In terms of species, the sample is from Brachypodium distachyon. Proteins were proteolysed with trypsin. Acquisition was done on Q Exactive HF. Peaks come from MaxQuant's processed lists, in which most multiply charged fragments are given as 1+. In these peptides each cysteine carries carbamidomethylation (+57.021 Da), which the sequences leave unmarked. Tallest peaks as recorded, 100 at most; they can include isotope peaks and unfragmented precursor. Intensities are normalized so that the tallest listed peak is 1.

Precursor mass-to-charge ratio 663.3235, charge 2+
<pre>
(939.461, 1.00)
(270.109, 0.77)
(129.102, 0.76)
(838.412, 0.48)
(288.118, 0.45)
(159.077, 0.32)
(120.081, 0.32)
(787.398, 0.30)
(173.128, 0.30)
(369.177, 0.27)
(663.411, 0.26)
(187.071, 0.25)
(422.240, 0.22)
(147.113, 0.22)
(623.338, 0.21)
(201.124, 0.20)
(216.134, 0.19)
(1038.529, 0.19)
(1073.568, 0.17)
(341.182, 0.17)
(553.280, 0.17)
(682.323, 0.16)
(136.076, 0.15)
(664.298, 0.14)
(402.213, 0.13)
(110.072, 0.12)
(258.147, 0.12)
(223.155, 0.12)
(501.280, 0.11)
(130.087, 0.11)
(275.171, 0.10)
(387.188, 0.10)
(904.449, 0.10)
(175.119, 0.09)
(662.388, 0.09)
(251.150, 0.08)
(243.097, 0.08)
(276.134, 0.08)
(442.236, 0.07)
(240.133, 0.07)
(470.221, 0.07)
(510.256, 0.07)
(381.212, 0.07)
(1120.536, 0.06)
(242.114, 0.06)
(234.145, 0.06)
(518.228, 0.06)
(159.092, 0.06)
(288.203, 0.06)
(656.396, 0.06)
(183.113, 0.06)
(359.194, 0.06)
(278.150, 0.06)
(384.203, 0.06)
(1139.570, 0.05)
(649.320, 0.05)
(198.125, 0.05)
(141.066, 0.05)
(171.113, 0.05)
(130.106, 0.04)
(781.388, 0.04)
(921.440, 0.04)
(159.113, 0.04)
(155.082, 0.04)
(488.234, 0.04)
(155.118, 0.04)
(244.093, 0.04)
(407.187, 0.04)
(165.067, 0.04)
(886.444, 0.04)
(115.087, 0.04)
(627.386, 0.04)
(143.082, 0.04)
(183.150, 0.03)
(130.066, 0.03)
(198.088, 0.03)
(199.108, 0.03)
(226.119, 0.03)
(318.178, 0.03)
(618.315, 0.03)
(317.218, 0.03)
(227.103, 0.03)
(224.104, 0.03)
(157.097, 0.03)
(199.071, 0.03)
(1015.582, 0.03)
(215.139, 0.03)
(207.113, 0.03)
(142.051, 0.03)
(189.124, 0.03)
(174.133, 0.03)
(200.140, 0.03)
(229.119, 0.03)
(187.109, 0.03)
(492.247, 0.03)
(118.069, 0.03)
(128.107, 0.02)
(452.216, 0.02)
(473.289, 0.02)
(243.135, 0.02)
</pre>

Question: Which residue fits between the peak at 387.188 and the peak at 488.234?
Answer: The peaks are 101.046 apart, matching threonine (T) with residue mass 101.048.

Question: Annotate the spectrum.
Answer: y1 +K = 147.11, y2 +Q = 275.17, y3 +F = 422.24, y4 +M = 553.28, y5 +E = 682.32, y6 +V = 781.39, y7 +G = 838.41, y8 +T = 939.46, y9 +V = 1038.53, y10 +T = 1139.57, b2 +N(+0.98)A = 187.07, b3 +T = 288.12, b4 +V = 387.19, b5 +T = 488.23, y1-H2O = 129.10, y1-NH3 = 130.09, y2-NH3 = 258.15, b3-H2O = 270.11, b4-H2O = 369.18, b5-H2O = 470.22, a2 = 159.08, a4 = 359.19, int GV = 157.10, int TV-CO = 173.13, int TV-H2O = 183.11, int TV = 201.12, int VE = 229.12, int FQ = 276.13, F immonium = 120.08, y1-H2O isotope = 130.11, int TV-CO isotope = 174.13

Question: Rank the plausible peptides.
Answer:
* N(+0.98)ATVTGVEMFQK 99%

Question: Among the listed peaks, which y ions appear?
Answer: y1, y2, y3, y4, y5, y6, y7, y8, y9 and y10.

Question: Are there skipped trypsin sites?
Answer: Zero.